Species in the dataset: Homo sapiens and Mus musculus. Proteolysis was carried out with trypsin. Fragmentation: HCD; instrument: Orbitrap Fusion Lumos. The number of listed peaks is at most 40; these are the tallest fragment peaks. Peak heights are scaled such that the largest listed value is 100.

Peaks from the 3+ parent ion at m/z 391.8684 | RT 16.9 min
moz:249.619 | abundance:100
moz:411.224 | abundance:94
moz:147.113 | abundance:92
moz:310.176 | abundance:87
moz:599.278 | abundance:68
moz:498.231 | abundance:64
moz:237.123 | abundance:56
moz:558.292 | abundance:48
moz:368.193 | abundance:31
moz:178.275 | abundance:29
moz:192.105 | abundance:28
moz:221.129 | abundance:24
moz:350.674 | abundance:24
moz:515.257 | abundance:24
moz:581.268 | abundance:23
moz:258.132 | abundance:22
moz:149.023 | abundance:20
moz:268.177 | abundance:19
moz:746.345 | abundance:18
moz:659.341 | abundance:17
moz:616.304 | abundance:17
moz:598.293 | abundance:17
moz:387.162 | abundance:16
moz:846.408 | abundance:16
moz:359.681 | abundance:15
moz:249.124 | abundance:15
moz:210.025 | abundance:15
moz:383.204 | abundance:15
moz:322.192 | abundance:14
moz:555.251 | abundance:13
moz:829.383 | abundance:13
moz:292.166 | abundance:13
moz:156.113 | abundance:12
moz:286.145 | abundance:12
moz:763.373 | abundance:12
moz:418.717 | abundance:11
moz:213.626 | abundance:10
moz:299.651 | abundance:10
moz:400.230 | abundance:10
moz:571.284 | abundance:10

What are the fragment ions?
147.113	y1
310.176	y2
411.224	y3
558.292	y4
659.341	y5
400.230	b3
515.257	b4
258.132	b4(2+)
616.304	b5
763.373	b6
292.166	y2-18
268.177	b2-17
383.204	b3-17
192.105	b3-17(2+)
498.231	b4-17
249.124	b4-18(2+)
249.619	b4-17(2+)
598.293	b5-18
599.278	b5-17
299.651	b5-18(2+)
746.345	b6-17
846.408	b7-18
387.162	internal-RDD

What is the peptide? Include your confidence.
KRDDTFTYK
How sure: 99%

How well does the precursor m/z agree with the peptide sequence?
Compared with the calculated m/z (391.8681), the error amounts to +0.7 ppm.

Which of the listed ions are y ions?
y1, y2, y3, y4 and y5.

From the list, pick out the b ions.
b3, b4, b5 and b6.

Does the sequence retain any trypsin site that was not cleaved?
Yes: after K1 and R2 (2 in all).